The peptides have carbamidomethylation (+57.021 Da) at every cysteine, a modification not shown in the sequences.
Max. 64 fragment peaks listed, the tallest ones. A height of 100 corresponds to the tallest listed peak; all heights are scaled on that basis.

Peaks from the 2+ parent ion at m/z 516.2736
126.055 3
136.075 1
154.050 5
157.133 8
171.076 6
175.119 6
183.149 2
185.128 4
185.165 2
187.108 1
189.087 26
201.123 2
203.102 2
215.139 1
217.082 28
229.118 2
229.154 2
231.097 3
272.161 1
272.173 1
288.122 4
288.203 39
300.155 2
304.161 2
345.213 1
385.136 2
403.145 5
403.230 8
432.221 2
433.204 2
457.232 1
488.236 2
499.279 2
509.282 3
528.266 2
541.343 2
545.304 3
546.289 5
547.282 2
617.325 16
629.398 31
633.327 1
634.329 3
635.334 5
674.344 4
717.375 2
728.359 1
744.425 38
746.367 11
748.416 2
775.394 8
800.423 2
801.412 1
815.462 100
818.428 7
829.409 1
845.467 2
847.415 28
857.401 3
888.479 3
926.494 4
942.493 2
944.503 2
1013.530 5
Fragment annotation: y7 847.415, y5 617.325, y6 746.367, a2 157.133, y1 175.119, y4 546.289, b2 185.128, y3 433.204, y2 304.161, y8-18 942.493, y6-18 728.359, y7-18 829.409
Suggested sequence: ALTEALEER [high]
Mods: none
Molecular formula: C43H74N12O17
Calculated mass: 1030.5295 Da
Bond coverage: 7 of 8
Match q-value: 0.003
Source protein: Phenylalanine--tRNA ligase alpha subunit (pheS, A0A0V8RTF4)
Location: 78-86
Taxon: Schaalia odontolytica
Neutral mass: 1030.533 Da
Residues whose order the peaks leave open: A1-L2

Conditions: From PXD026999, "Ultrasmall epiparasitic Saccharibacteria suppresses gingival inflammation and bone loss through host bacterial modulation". organism=Schaalia odontolytica. Sample conditions: material: cell wall; medium: brain heart infusion (BHI) broth; time: 24 h growth; extract: mutanolysin-released cell wall proteins. The protease used was trypsin. Tandem mass spectra were obtained on Orbitrap Fusion.